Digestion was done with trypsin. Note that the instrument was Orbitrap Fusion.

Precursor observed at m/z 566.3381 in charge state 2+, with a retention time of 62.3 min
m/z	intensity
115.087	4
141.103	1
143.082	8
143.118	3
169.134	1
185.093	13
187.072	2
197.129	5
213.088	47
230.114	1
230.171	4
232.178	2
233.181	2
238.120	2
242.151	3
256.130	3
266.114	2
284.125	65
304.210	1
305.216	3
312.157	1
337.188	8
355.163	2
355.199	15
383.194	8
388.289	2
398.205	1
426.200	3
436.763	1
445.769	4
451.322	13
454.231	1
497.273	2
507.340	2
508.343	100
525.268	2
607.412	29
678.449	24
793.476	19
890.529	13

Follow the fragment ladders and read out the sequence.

With a charge of 2+, the precursor at m/z 566.3381 amounts to 1130.662 Da as a neutral molecule.

From a start of water plus a proton (19.018), the y ions read from the C-terminal end:
y1 451.322: +432.304 = K(+304.21)
y2 508.343: +57.021 = G
y3 607.412: +99.069 = V
y4 678.449: +71.037 = A
y5 793.476: +115.027 = D
y6 890.529: +97.053 = P
From the last y ion to the intact peptide (MH+): 241.14 = a gap that fits L/I + Q (order open)

The b series is read from the N-terminus and starts from a proton (1.007):
b2 143.082: +142.075 = possibly A + A
b3 242.151: +99.069 = V
b5 454.231: +212.080 = a gap that fits D + P (order open)
b6 525.268: +71.037 = A
Final b -> MH+ less water: 588.39 = a gap that fits K(+304.21) + R (order open)

Result: <gap 142.075>VPDAVGK[TMTpro], incomplete where a mass is shown.

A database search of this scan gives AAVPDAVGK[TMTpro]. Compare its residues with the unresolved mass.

142.075 Da is AA, whose residues add up to 142.074.
Calculated mass 1130.662 Da; observed 1130.662 Da.

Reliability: confident
What each peak is: 451.322 = y1 | 508.343 = y2 | 607.412 = y3 | 678.449 = y4 | 793.476 = y5 | 890.529 = y6 | 445.769 = y6²⁺ | 143.082 = b2 | 242.151 = b3 | 454.231 = b5 | 525.268 = b6 | 436.763 = y6-H2O²⁺ | 115.087 = a2 | 497.273 = a6 | 169.134 = int VP-CO | 185.093 = int PD-CO | 187.072 = int DA | 197.129 = int VP | 213.088 = int PD | 284.125 = int PDA | 312.157 = int VPD | 383.194 = int AVPD | 305.216 = tag ion